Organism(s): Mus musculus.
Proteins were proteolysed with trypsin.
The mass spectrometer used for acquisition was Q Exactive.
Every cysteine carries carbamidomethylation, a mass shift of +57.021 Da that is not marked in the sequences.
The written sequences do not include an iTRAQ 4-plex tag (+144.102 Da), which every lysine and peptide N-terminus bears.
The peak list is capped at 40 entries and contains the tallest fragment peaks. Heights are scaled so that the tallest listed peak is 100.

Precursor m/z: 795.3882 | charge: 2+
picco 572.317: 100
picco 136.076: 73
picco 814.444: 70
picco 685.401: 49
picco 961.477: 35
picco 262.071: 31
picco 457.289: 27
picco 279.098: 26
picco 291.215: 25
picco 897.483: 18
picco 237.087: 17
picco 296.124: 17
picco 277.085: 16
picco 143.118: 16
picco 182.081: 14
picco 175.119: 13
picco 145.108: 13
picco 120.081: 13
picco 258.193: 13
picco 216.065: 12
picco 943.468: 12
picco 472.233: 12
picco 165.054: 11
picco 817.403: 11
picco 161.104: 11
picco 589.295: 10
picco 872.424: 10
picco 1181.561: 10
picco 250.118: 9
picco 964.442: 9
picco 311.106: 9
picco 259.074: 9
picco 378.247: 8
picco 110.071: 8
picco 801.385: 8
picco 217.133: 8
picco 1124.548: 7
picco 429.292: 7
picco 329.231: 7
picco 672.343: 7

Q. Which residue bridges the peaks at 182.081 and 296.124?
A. Delta = 114.043; match: asparagine (N) (residue mass 114.043).

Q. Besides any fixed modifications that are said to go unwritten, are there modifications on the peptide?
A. Yes. Reportable: oxidation on M7.

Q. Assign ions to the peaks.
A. 182.081 is y(1), 296.124 is y(2), 258.193 is b(1), 329.231 is b(2), 457.289 is b(3), 572.317 is b(4), 685.401 is b(5), 814.444 is b(6), 961.477 is b(7), 1124.548 is b(8), 1181.561 is b(9), 279.098 is y(2)-NH3, 897.483 is b(7)-CH4SO, 943.468 is b(7)-H2O, 429.292 is a(3), 259.074 is int EM[Oxidation]-H2O, 277.085 is int EM[Oxidation], 311.106 is int M[Oxidation]Y, 136.076 is Imm-Y, 145.108 is whole tag

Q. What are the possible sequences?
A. IAQDLEM[Oxidation]YGINY - firm

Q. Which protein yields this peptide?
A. Ezrin (Ezr, P26040), residues 194 to 205.